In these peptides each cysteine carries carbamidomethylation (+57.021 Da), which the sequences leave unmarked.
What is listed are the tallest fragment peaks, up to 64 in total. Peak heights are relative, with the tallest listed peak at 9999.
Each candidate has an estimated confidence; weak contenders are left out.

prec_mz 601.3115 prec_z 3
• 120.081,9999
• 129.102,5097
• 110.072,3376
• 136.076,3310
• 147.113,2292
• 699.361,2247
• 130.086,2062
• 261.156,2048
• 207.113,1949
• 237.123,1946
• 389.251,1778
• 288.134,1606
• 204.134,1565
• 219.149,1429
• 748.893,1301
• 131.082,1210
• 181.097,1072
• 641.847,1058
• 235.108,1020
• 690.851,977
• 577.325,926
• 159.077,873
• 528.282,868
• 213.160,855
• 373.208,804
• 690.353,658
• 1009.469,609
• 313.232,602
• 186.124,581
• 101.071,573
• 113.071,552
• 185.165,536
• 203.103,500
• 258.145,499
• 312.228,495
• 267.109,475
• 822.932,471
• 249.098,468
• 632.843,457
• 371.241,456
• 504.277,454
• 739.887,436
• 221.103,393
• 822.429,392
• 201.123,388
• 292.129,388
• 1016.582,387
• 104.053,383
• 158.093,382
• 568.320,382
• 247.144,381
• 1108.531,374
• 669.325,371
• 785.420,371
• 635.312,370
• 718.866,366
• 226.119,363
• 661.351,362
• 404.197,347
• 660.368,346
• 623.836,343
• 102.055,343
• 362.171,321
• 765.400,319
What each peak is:
147.113: y1
204.134: y2
261.156: y3
131.082: y3(2+)
389.251: y4
504.277: y5
660.368: y7
1016.582: y10
577.325: y11(2+)
641.847: y12(2+)
699.361: y13(2+)
748.893: y14(2+)
822.429: y15(2+)
159.077: b2
129.102: y1-H2O
130.086: y1-NH3
186.124: y2-H2O
371.241: y4-H2O
568.320: y11-H2O(2+)
632.843: y12-H2O(2+)
690.353: y13-H2O(2+)
690.851: y13-NH3(2+)
739.887: y14-H2O(2+)
288.134: b3-H2O
201.123: internal TV
207.113: internal SF-CO
219.149: internal FV-CO
235.108: internal SF
247.144: internal FV
249.098: internal EH-H2O
267.109: internal EH
362.171: internal FVD
102.055: E immonium
110.072: H immonium
120.081: F immonium
822.932: y15(2+) M+1
Call: ASFVDEHTVRGVDKGGK
Estimated confidence: 0.99
Chemical formula: C77H124N24O26 | Intensity explained: 73% | Backbone bonds with an ion: 12 of 16 | Protein match: Thioredoxin reductase 2, mitochondrial (Txnrd2, Q9JLT4) | Location: 159-175 | Taxon: Mus musculus | Stretches of unproven order: A1-S2, T8-R10, G11-V12

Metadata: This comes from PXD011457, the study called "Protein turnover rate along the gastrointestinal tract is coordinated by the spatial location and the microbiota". The biological source of the sample is Mus musculus. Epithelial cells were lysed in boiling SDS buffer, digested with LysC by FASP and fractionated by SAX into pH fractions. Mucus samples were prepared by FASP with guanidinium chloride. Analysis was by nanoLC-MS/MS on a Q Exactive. The sample: fraction: SAX fraction pH 11. Precursor fragmentation: HCD.